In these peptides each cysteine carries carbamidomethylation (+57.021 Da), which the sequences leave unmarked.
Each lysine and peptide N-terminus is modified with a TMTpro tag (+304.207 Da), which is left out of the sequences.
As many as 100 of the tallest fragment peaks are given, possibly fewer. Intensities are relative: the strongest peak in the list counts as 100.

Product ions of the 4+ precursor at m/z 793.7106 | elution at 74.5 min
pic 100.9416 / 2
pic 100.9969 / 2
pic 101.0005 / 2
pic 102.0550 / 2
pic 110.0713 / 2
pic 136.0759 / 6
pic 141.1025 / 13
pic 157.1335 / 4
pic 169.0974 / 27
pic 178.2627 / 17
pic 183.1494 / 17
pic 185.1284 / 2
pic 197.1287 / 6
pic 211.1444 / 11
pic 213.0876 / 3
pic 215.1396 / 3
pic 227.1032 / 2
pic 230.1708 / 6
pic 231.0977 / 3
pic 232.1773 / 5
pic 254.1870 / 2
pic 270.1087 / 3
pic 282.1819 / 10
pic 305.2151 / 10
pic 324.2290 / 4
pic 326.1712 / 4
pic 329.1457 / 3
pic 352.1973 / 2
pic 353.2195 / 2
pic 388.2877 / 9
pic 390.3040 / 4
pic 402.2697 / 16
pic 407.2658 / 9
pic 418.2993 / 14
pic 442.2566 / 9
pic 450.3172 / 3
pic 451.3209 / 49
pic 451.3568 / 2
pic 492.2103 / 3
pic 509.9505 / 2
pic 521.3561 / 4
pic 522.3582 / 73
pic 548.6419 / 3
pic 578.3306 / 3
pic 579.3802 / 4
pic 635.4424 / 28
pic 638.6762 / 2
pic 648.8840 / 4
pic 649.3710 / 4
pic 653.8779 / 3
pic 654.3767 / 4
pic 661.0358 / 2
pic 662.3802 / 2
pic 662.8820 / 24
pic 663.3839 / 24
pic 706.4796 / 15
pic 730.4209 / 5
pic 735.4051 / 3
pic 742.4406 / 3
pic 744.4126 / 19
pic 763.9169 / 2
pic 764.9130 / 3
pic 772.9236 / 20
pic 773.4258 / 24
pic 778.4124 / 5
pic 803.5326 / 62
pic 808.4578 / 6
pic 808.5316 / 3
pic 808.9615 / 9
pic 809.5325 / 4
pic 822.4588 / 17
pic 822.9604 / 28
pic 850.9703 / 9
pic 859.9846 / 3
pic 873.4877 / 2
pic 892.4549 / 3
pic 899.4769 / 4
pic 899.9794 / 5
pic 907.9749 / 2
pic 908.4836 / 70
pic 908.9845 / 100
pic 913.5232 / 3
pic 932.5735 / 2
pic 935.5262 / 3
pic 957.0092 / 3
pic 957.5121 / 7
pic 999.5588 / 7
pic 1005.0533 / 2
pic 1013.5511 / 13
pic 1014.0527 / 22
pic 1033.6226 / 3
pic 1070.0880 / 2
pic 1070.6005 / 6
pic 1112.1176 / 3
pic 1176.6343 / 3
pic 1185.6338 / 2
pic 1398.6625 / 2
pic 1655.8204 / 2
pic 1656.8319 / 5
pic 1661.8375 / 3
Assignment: ICAENKYGVGDPILTEPAIAK [fairly high, 90%]
Modified residues: only the fixed ones
Intensity explained: 82%
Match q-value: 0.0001
Protein match: Titin (Ttn, A2ASS6)
Protein positions: 21251-21271
Organism: Mus musculus
Marked peaks: 102.0550 [imm(E)] | 136.0759 [imm(Y)] | 141.1025 [PA-CO internal] | 157.1335 [AI-CO internal] | 169.0974 [PA internal] | 183.1494 [PI-CO internal] | 185.1284 [AI internal] | 197.1287 [LT-H2O internal] | 211.1444 [PI internal] | 213.0876 [DP internal] | 215.1396 [LT internal] | 227.1032 [EP internal] | 231.0977 [TE internal] | 270.1087 [GDP internal] | 282.1819 [PAI internal] | 305.2151 [tag ion] | 324.2290 [PIL internal] | 326.1712 [DPI internal] | 329.1457 [GVGD internal] | 353.2195 [PAIA internal] | 390.3040 [a1] | 402.2697 [y5++] | 418.2993 [b1] | 451.3209 [y1] | 522.3582 [y2] | 578.3306 [b2] | 635.4424 [y3] | 649.3710 [b3] | 653.8779 [b6-H2O++] | 654.3767 [b6-H2O++ 13C] | 662.8820 [b6++] | 663.3839 [b6++ 13C] | 706.4796 [y4] | 735.4051 [b7-H2O++] | 744.4126 [b7++] | 763.9169 [b8-H2O++] | 772.9236 [b8++] | 773.4258 [b8++ 13C] | 778.4124 [b4] | 803.5326 [y5] | 822.4588 [b9++] | 822.9604 [b9++ 13C] | 850.9703 [b10++] | 892.4549 [b5] | 899.4769 [b11-H2O++] | 899.9794 [b11-H2O++ 13C] | 908.4836 [b11++] | 908.9845 [b11++ 13C] | 932.5735 [y6] | 957.0092 [b12++] | 957.5121 [b12++ 13C] | 1013.5511 [b13++] | 1014.0527 [b13++ 13C] | 1033.6226 [y7] | 1070.0880 [b14++] | 1176.6343 [b16-NH3++]

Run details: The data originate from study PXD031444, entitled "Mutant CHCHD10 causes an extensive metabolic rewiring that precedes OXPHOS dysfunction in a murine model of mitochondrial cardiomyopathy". Source species: Mus musculus. Sample details: material: heart. The enzyme used for digestion was trypsin. Tandem mass spectra were obtained on Orbitrap Fusion Lumos by means of HCD fragmentation.